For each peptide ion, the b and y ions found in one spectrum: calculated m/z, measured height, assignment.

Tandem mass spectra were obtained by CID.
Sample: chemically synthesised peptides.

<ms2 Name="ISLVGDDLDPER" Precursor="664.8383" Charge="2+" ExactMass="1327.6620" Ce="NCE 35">
<Mz>201.123 314.207 372.680 401.214 413.276 470.297 508.238 516.241 564.780 585.324 608.296 629.325 700.351 744.352 813.435 859.379 916.401 928.462 1015.469 1128.553 1154.558 1215.585</Mz>
<h>2 7 2 38 13 4 9 20 31 7 5 11 6 11 6 15 100 26 29 7 2 2</h>
<annotation>"b2" "b3" "y6++" "y3" "b4" "b5" "y9++" "y4" "y10++" "b6" "y11++" "y5" "b7" "y6" "b8" "y7" "y8" "b9" "y9" "y10" "b11" "y11"</annotation>
</ms2>

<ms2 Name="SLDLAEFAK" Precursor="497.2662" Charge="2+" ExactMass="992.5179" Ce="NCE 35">
<Mz>201.123 218.150 316.150 365.218 429.234 453.750 565.298 629.314 678.382 776.383 793.409 847.420</Mz>
<h>22 2 17 5 11 2 28 2 16 1 100 3</h>
<annotation>"b2" "y2" "b3" "y3" "b4" "y8++" "y5" "b6" "y6" "b7" "y7" "b8"</annotation>
</ms2>

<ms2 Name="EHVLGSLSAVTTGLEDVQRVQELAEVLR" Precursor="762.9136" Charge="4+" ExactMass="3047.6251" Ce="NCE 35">
<Mz>258.661 267.109 288.203 366.177 387.271 415.243 447.738 479.261 497.272 516.314 528.806 547.796 561.972 587.351 598.320 599.667 606.857 618.674 623.315 626.830 652.357 665.016 670.886 683.372 686.039 698.039 700.435 719.062 720.420 736.399 740.725 742.741 747.894 771.752 777.934 783.740 805.407 809.446 821.434 823.431 829.478 838.457 842.455 845.113 854.941 857.464 888.128 894.468 895.159 898.997 918.971 921.150 927.508 928.182 957.536 958.845 973.868 978.031 993.536 997.021 1028.555 1046.555 1056.605 1078.089 1094.584 1110.585 1113.608 1175.106 1231.648 1252.653 1267.167 1331.688</Mz>
<h>1 2 7 3 11 2 4 5 10 43 1 8 2 49 4 6 27 2 2 5 9 100 21 13 15 27 24 6 13 5 19 8 9 2 46 96 14 2 52 5 23 2 54 88 12 3 29 11 9 35 33 60 85 33 36 25 3 36 11 38 51 58 12 14 3 9 2 20 2 1 1 2</h>
<annotation>"y4++" "b2" "y2" "b3" "y3" "y7++" "b9++" "b4" "b10++" "y4" "y9++" "b11++" "y14+++" "y5" "b12++" "y15+++" "y10++" "y16+++" "b6" "b13++" "y17+++" "b19+++" "y11++" "b14++" "y18+++" "b20+++" "y6" "y19+++" "y12++" "b7" "b21+++" "y20+++" "b15++" "y21+++" "y13++" "b22+++" "b16++" "y22+++" "b23+++" "b8" "y7" "y23+++" "y14++" "b24+++" "b17++" "y24+++" "b25+++" "b9" "y25+++" "y15++" "b18++" "b26+++" "y16++" "y26+++" "y8" "b27+++" "y27+++" "y17++" "b10" "b19++" "y18++" "b20++" "y9" "y19++" "b11" "b21++" "y20++" "b22++" "b23++" "b13" "b24++" "b25++"</annotation>
</ms2>

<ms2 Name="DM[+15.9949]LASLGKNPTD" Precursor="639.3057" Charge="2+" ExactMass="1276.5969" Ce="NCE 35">
<Mz>235.092 263.070 316.156 332.145 376.154 416.715 446.188 447.191 473.737 508.275 522.263 534.223 572.787 574.283 581.792 631.305 647.307 704.328 744.389 831.421 832.423 902.458 946.466 1015.542 1043.519</Mz>
<h>6 17 1 58 27 3 21 43 6 8 13 19 92 31 17 100 18 21 40 66 51 30 86 17 1</h>
<annotation>"y2" "b2" "y6++" "y3" "b3" "b8++" "y4" "b4" "b9++" "y10++" "b10++" "b5" "b11++" "y5" "y11++" "y6" "b6" "b7" "y7" "y8" "b8" "y9" "b9" "y10" "b10"</annotation>
</ms2>

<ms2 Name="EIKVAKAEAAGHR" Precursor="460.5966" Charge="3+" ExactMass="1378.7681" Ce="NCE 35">
<Mz>356.180 369.199 440.236 505.281 511.274 569.328</Mz>
<h>67 33 67 67 67 100</h>
<annotation>"y7++" "y3" "y4" "y10++" "y5" "y11++"</annotation>
</ms2>

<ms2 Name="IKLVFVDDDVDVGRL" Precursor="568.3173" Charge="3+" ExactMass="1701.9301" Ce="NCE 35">
<Mz>222.650 242.186 280.164 329.698 345.224 355.270 387.211 408.255 444.293 454.339 465.768 502.238 523.282 551.772 559.320 601.407 625.307 630.330 658.388 674.841 679.864 700.476 708.374 731.383 773.415 786.425 795.430 815.503 888.442 930.529 1003.469 1045.556 1144.625 1259.652</Mz>
<h>1 3 3 5 23 1 1 3 21 11 3 24 15 11 100 6 21 26 9 3 5 12 2 5 4 18 3 3 3 2 6 10 2 1</h>
<annotation>"y4++" "b2" "y5++" "y6++" "y3" "b3" "y7++" "b7++" "y4" "b4" "b8++" "y9++" "b9++" "y10++" "y5" "b5" "y11++" "b11++" "y6" "y12++" "b12++" "b6" "b13++" "y13++" "y7" "b14++" "y14++" "b7" "y8" "b8" "y9" "b9" "b10" "b11"</annotation>
</ms2>

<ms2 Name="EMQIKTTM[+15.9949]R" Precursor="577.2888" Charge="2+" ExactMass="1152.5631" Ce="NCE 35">
<Mz>175.119 261.090 262.628 389.149 423.202 447.247 490.233 502.233 512.768 524.250 630.328 652.345 731.376 765.429 893.487 979.459 1024.528</Mz>
<h>9 4 9 35 13 22 13 22 74 100 4 61 9 39 22 13 9</h>
<annotation>"y1" "b2" "y4++" "b3" "y3" "y7++" "b8++" "b4" "y8++" "y4" "b5" "y5" "b6" "y6" "y7" "b8" "y8"</annotation>
</ms2>

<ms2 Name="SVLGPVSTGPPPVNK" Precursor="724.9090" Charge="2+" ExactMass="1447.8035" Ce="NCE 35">
<Mz>261.156 300.192 357.213 454.266 457.277 498.280 546.806 553.334 554.330 575.317 631.859 640.366 651.382 681.393 708.404 741.414 798.436 809.452 895.488 896.484 992.541 995.552 1092.605 1149.626 1188.662 1262.710 1302.705</Mz>
<h>7 3 4 6 5 2 27 13 6 34 100 5 32 6 29 3 10 19 4 44 3 3 33 29 17 1 9</h>
<annotation>"y2" "b3" "b4" "b5" "y4" "y10++" "y11++" "b6" "y5" "y12++" "y13++" "b7" "y6" "y14++" "y7" "b8" "b9" "y8" "b10" "y9" "b11" "y10" "y11" "y12" "b13" "y13" "b14"</annotation>
</ms2>

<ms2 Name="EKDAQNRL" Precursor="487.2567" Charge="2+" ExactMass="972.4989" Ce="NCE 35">
<Mz>222.608 258.145 288.203 343.659 373.172 402.246 421.709 422.735 444.209 530.305 572.267 601.342 686.310 716.369</Mz>
<h>16 6 7 2 11 34 41 40 3 31 2 38 1 100</h>
<annotation>"b4++" "b2" "y2" "b6++" "b3" "y3" "b7++" "y7++" "b4" "y4" "b5" "y5" "b6" "y6"</annotation>
</ms2>

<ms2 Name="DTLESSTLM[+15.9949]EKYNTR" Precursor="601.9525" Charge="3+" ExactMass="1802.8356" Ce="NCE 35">
<Mz>217.082 330.166 341.188 405.709 459.209 479.227 535.769 546.241 553.273 586.292 626.292 629.808 673.324 737.846 794.388 815.369 847.404</Mz>
<h>6 4 2 3 12 9 9 5 4 5 2 27 100 100 86 2 1</h>
<annotation>"b2" "b3" "y5++" "y6++" "b4" "y7++" "y8++" "b5" "y4" "y9++" "b11++" "y10++" "y11++" "y12++" "y13++" "b14++" "b8"</annotation>
</ms2>

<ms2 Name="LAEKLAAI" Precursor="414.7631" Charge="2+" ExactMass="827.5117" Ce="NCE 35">
<Mz>132.102 185.128 203.139 274.176 314.171 349.216 358.221 387.260 442.266 515.355 555.350 626.387 644.398 697.424 715.435</Mz>
<h>13 36 11 2 5 10 3 4 2 10 4 22 100 55 21</h>
<annotation>"y1" "b2" "y2" "y3" "b3" "b7++" "y7++" "y4" "b4" "y5" "b5" "b6" "y6" "b7" "y7"</annotation>
</ms2>

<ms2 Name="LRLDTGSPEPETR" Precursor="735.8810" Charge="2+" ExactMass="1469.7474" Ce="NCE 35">
<Mz>270.192 276.167 328.690 383.277 485.254 498.303 502.262 599.351 631.305 656.373 679.339 728.357 743.405 815.389 840.457 872.411 969.500 973.458 1066.553 1088.485 1195.595 1201.570 1296.643</Mz>
<h>6 53 2 3 10 70 87 4 2 3 3 13 8 6 4 15 100 80 1 9 66 16 5</h>
<annotation>"b2" "y2" "b6++" "b3" "b9++" "b4" "y4" "b5" "y5" "b6" "y12++" "y6" "b7" "y7" "b8" "y8" "b9" "y9" "b10" "y10" "b11" "y11" "b12"</annotation>
</ms2>